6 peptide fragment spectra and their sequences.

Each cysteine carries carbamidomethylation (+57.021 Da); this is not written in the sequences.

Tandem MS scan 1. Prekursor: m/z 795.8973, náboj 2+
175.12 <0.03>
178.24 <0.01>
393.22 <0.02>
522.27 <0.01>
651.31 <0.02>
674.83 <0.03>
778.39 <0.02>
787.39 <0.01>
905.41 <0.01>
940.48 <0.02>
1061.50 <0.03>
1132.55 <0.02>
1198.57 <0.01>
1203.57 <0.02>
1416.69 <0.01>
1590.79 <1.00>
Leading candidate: LEQAAGVRDEEAFR (good)
Modified residues: none
Calculated monoisotopic mass: 1589.7798 Da
Cleavages seen: 5 of 13
Assignments: 175.12 y1; 393.22 y3; 522.27 y4; 651.31 y5; 674.83 y12 2+; 787.39 parent-NH3 2+; 905.41 y7-NH3; 940.48 b9; 1061.50 y9-NH3; 1132.55 y10-NH3; 1198.57 b11; 1203.57 y11-NH3; 1416.69 b13; 1590.79 parent

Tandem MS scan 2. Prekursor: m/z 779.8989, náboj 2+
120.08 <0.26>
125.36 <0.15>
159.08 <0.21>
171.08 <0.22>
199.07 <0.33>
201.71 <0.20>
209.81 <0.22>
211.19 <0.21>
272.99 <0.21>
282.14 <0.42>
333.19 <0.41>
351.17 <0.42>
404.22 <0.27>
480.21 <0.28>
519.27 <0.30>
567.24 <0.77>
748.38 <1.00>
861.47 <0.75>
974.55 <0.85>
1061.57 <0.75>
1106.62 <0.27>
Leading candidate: (-17.03)-QVASESLIQTWWK (firm)
Modified residues: cyclisation to pyroglutamate on the N-terminus
Calculated monoisotopic mass: 1557.7827 Da
Cleavages seen: 7 of 12
Protein: UPF0505 protein C16orf62 isoform X1 (LOC113506992, A0A7E5WZI7)
Assignments: 159.08 internal AS; 282.14 b3; 333.19 y2; 351.17 b4-H2O; 480.21 b5-H2O; 519.27 y3; 567.24 b6-H2O; 748.38 y5; 861.47 y6; 974.55 y7; 1061.57 y8

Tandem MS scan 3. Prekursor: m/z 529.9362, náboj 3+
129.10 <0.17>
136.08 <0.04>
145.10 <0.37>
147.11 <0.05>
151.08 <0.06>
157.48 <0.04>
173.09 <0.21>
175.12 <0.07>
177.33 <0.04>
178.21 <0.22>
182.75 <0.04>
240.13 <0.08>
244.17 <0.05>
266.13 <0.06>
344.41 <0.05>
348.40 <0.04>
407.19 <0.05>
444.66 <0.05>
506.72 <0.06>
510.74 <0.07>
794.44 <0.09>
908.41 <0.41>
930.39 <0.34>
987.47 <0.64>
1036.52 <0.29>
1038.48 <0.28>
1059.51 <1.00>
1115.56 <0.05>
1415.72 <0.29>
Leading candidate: TATAQKPMQWNSPK (good)
Modified residues: none
Calculated monoisotopic mass: 1586.7875 Da
Cleavages seen: 5 of 13
Assignments: 129.10 y1-H2O; 145.10 a2; 147.11 y1; 173.09 b2; 244.17 y2; 987.47 y8; 1115.56 y9; 1415.72 y12

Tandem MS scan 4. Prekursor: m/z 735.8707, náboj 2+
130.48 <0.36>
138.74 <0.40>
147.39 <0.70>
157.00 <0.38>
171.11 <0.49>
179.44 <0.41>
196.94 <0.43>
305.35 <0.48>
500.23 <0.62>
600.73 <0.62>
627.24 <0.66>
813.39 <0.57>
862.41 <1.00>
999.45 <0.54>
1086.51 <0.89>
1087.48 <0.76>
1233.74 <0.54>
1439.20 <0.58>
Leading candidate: VATISHATNYHEK (good)
Modified residues: none
Calculated monoisotopic mass: 1469.7263 Da
Cleavages seen: 4 of 12
Assignments: 171.11 b2; 500.23 y8 2+; 862.41 y7; 999.45 y8; 1086.51 y9

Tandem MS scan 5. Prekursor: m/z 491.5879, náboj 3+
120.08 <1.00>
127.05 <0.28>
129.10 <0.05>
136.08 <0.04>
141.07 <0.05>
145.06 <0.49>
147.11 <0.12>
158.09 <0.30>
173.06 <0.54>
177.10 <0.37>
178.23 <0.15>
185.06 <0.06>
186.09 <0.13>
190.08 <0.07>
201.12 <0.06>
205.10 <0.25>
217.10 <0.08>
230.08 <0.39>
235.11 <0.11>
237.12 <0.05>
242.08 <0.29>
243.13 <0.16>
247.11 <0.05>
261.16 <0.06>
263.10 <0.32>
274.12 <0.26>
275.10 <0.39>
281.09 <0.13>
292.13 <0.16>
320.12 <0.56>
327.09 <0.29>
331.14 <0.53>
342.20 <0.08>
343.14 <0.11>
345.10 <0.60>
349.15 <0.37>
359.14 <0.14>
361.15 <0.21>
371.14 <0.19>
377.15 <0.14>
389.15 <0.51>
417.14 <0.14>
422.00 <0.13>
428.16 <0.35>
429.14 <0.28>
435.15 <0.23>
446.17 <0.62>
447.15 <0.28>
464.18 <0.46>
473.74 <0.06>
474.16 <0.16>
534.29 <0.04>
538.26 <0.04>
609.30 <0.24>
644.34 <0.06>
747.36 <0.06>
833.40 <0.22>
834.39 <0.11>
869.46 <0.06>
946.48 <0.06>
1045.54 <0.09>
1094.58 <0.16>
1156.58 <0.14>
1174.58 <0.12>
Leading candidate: NALEVLSHAYNNK (good)
Modified residues: none
Calculated monoisotopic mass: 1471.7419 Da
Cleavages seen: 9 of 12
Protein: Germinal-center associated nuclear protein (LOC113504449, A0A7E5WP52)
Assignments: 129.10 y1-H2O; 136.08 immonium Y; 147.11 y1; 158.09 a2; 186.09 b2; 261.16 y2; 473.74 y8 2+; 538.26 y4; 609.30 y5; 644.34 y11 2+; 833.40 y7; 946.48 y8; 1045.54 y9; 1156.58 y10-H2O; 1174.58 y10

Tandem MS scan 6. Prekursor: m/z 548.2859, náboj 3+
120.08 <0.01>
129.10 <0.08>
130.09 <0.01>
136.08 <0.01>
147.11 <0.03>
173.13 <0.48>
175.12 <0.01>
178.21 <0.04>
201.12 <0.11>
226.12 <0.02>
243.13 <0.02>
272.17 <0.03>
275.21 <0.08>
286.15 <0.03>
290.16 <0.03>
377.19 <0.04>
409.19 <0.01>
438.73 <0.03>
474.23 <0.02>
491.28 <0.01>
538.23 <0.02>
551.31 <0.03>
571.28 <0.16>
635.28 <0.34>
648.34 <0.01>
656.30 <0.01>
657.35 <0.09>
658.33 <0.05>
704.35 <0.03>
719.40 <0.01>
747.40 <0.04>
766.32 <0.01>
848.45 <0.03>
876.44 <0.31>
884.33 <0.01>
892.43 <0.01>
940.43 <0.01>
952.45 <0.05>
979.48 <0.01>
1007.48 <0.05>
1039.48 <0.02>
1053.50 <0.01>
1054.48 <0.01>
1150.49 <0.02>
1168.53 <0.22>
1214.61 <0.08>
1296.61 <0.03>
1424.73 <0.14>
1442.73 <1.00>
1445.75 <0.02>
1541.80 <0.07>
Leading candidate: TVEVGRAYFETDKK (firm)
Modified residues: none
Calculated monoisotopic mass: 1641.8362 Da
Cleavages seen: 8 of 13
Assignments: 120.08 immonium F; 129.10 y1-H2O; 130.09 y1-NH3; 136.08 immonium Y; 147.11 y1; 173.13 a2; 201.12 b2; 275.21 y2; 438.73 b8 2+; 491.28 y4; 648.34 y11-H2O 2+; 657.35 y11 2+; 1214.61 y10; 1424.73 y12-H2O; 1442.73 y12; 1541.80 y13

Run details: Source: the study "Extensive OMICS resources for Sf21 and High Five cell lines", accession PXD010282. Organisms in this study: Spodoptera frugiperda and Trichoplusia ni. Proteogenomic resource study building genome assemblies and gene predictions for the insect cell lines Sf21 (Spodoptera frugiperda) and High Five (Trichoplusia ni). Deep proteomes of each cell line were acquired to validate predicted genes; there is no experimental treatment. The proteins had been digested by trypsin. Fragment peaks have been charge-reduced to 1+ wherever their charge could be determined.